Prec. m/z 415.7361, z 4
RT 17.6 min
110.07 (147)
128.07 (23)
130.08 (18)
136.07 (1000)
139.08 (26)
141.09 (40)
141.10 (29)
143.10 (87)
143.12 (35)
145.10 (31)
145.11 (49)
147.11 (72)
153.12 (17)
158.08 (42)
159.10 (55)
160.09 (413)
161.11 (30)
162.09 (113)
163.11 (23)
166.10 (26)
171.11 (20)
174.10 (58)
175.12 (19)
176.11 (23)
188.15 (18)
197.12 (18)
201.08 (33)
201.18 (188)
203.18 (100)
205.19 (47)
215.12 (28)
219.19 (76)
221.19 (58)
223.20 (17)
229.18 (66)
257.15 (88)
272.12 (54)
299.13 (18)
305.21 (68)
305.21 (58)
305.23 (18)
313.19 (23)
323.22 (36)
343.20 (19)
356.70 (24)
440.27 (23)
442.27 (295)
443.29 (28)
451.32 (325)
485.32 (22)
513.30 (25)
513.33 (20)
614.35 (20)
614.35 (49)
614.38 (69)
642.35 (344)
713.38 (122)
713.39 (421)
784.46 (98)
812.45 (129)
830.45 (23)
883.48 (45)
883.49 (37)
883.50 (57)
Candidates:
* (+304.21)-HAEAVAYYK(+304.21): 0.99
Formula: C63[13C]14H118N18[15N]2O20
Precursor mass error: -5.3 ppm
Share of listed intensity explained: 57%
Bond coverage: 8 of 8
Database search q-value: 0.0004
Source protein: Small glutamine-rich tetratricopeptide repeat-containing protein alpha (Sgta, Q8BJU0)
Protein positions: 176-184
Annotation: imm. H 110.07; imm. Y 136.07; int AV-CO 143.12; int AV 171.11; int AE 201.08; b2++ 257.15; int AEA 272.12; b1 442.27; y1 451.32; a2 485.32; b2 513.30; a3 614.35; y2 614.38; b3 642.35; b4 713.39; a5 784.46; b5 812.45; b6 883.50

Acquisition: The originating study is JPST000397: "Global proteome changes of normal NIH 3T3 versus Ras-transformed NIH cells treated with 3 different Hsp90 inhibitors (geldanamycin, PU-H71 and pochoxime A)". Taxon: Mus musculus. Sample details: material: cultured fibroblast cells; time: 24 h treatment; medium: DMEM with 10% fetal bovine serum; mixed in run: normal NIH-3T3 and Ras-transformed NIH-3T3 cells treated with vehicle (DMSO), geldanamycin, PU-H71 or pochoxime A. Proteolysis: trypsin. MS used: TripleTOF 5600.